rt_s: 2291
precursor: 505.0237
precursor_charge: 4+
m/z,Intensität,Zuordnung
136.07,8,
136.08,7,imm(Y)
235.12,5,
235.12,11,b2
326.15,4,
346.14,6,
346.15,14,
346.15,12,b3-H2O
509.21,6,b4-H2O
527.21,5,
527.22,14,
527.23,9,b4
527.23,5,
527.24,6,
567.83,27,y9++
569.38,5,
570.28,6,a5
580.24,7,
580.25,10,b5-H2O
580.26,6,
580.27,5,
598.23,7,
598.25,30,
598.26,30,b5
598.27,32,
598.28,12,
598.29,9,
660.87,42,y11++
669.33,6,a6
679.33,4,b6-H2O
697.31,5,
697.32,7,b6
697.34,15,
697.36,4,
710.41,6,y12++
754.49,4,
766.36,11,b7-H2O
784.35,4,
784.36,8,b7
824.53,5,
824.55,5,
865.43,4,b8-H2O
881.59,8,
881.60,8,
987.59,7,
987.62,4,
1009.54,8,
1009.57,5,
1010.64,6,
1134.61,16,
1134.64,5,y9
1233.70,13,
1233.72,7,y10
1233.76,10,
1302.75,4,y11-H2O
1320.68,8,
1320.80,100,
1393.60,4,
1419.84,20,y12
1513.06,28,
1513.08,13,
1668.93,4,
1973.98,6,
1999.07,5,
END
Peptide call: HPEYAVSVLLRLAKEYE 90%
Modifications: none
Molecular formula: C93H145N23O27
Mass error: -1.2 ppm
Cleavages seen: 6 of 16
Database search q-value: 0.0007
From protein: Albumin (ALB, P02769)
Location: 361-377
Organism: Bos taurus
Precursor neutral mass: 2016.066 Da
Order taken from the database: H1-P2, E3-Y4, L9-E17

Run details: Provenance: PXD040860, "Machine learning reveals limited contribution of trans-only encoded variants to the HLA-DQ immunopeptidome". The sample was sourced from Homo sapiens. The sample: run type: fraction series; strain: IHW09013; material: HLA-homozygous B lymphoblastoid cells; medium: RPMI with 15% fetal bovine serum and sodium pyruvate; extract: HLA-DQ-bound peptides (SPVL3 antibody affinity eluate); fraction: RP-HPLC fraction 27. These are peptides measured without any protease digest. Mass spectrometer: TripleTOF 5600.